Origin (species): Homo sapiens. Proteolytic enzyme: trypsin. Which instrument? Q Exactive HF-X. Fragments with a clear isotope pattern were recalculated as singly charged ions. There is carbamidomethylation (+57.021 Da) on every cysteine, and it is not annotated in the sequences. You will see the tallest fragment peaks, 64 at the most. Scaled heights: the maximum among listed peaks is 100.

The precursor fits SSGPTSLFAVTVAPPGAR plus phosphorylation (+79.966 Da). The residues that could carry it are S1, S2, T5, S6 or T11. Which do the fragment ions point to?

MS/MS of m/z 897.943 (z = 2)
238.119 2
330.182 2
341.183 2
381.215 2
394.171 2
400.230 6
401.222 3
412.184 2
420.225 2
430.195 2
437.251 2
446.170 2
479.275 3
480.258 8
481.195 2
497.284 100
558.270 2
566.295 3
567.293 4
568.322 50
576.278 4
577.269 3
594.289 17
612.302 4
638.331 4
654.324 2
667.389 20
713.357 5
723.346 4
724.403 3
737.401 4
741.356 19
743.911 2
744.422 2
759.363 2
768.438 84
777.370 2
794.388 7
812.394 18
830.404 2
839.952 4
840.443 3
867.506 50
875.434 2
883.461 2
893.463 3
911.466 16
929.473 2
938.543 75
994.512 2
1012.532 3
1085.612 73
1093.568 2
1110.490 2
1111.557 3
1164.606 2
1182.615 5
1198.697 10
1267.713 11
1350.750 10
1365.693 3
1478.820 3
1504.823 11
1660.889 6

The site of modification is S6; the peptide is SSGPTS[Phospho]LFAVTVAPPGAR. The signal assigned to b5 at 430.195 and y13 at 1365.693 is compatible with S6 and not with T5. A fit to b5 at 430.195 and y13 at 1365.693 is obtained with S6 and not with S2. b5 at 430.195 and y13 at 1365.693 can be explained by S6 but not by S1.

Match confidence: 0.99
Peaks accounted for:
400.23	y4
412.18	b5-H2O
430.20	b5
480.26	y5-NH3
497.28	y5
568.32	y6
612.30	b7-H3PO4
667.39	y7
759.36	b8-H3PO4
768.44	y8
830.40	b9-H3PO4
867.51	y9
929.47	b10-H3PO4
938.54	y10
1085.61	y11
1110.49	b11-H2O
1198.70	y12
1267.71	y13-H3PO4
1365.69	y13